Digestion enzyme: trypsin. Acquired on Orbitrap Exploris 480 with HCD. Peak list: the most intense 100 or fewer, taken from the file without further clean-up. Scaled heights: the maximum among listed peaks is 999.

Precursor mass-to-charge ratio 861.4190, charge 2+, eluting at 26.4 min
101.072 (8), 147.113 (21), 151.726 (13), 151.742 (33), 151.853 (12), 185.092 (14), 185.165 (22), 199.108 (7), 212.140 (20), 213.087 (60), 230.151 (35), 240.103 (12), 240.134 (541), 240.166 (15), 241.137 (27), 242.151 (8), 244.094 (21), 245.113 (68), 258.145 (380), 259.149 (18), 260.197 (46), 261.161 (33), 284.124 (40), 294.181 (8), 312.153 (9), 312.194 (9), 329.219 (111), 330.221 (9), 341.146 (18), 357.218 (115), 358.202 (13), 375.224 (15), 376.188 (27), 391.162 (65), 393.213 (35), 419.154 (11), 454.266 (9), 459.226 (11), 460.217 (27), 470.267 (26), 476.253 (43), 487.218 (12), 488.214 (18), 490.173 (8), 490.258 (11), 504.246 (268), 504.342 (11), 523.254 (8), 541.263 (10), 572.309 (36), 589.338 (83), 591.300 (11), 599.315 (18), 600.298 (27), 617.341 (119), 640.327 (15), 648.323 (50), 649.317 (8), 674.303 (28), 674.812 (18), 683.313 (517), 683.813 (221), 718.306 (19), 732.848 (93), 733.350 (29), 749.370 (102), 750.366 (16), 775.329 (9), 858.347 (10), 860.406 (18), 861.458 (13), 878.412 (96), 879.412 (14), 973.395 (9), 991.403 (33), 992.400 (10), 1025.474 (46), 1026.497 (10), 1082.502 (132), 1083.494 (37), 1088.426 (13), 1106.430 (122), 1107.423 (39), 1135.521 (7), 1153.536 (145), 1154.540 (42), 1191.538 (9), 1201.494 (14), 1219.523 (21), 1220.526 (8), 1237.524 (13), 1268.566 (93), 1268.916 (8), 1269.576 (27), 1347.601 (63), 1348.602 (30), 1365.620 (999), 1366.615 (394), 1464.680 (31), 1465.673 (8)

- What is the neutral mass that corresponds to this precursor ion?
  1720.823 Da, found by subtracting 1.00728 from the m/z and multiplying the difference by 2.

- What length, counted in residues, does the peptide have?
  It has 17 residues.

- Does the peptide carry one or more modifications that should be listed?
  The answer is no.

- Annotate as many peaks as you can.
  y1 +K 147.113; y2 +L 260.197; y3 +D 375.224; y5 +TD 591.300; y6 +G 648.323; y7 +T 749.370; y8 +E 878.412; y9 +F 1025.474; y10 +G 1082.502; y11 +A 1153.536; y12 +D 1268.566; y13 +P 1365.620; y13++ 683.313; y14 +V 1464.680; y14++ 732.848; b3 +GSI 258.145; b4 +V 357.218; b5 +P 454.266; b7 +DA 640.327; b14 1347.601; y3-NH3 358.202; y11-H2O 1135.521; y13-H2O++ 674.303; b3-H2O 240.134; a3 230.151; a4 329.219; internal PD-CO 185.092; internal PD 213.087; internal DAG 244.094; internal PDA 284.124; internal PDAG 341.146; internal DAGF 391.162; internal PDAGF 488.214; b3-H2O isotope 241.137; b3 isotope 259.149; a4 isotope 330.221; y13++ isotope 683.813; y14++ isotope 733.350; y7 isotope 750.366; y8 isotope 879.412; y11 isotope 1154.540; y12 isotope 1269.576; b14 isotope 1348.602; y13 isotope 1366.615; y14 isotope 1465.673

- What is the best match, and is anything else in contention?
  GSIVPDAGFETGTDDLK
Reliability: 99%
Next best: none in contention

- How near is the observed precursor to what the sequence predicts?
  A theoretical m/z of 861.4151 puts the error at +4.6 ppm.

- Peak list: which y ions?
  y1, y2, y3, y5, y6, y7, y8, y9, y10, y11, y12, y13 and y14.